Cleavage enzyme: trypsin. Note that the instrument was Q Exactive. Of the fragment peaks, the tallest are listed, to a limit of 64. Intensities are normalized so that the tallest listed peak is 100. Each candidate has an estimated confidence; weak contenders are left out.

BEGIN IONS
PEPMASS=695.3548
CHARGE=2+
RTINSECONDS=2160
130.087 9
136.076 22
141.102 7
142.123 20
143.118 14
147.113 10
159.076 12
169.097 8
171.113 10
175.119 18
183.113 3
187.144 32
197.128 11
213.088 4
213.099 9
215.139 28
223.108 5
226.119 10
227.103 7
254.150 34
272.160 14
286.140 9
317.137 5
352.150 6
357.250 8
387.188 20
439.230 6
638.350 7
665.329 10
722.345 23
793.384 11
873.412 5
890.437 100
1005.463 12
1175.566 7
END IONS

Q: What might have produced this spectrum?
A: ITGLDPAGPEYTR
Confidence: almost certain

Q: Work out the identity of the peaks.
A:
ion	m/z
y(1)	175.119
y(3)	439.230
y(5)	665.329
y(6)	722.345
y(7)	793.384
y(8)	890.437
y(9)	1005.463
y(11)	1175.566
b(2)	215.139
b(3)	272.160
y(8)-NH3	873.412
b(2)-H2O	197.128
b(3)-H2O	254.150
a(2)	187.144
PA-CO internal	141.102
GL-CO internal	143.118
TG internal	159.076
PA internal	169.097
GL internal	171.113
DP internal	213.088
PAG internal	226.119
PE internal	227.103
GLD internal	286.140
TGLD internal	387.188
imm. Y	136.076

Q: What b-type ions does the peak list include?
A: b2 and b3.

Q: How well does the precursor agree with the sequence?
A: Against the calculated m/z of 695.3541, the error is +1.0 ppm.

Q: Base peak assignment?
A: The ion y(8) gives the peak at m/z 890.437; it corresponds to the last 8 residues (PAGPEYTR), charge 1+.

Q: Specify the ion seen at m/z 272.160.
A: It is b(3) at m/z 272.160: the first 3 residues (ITG), charge 1+.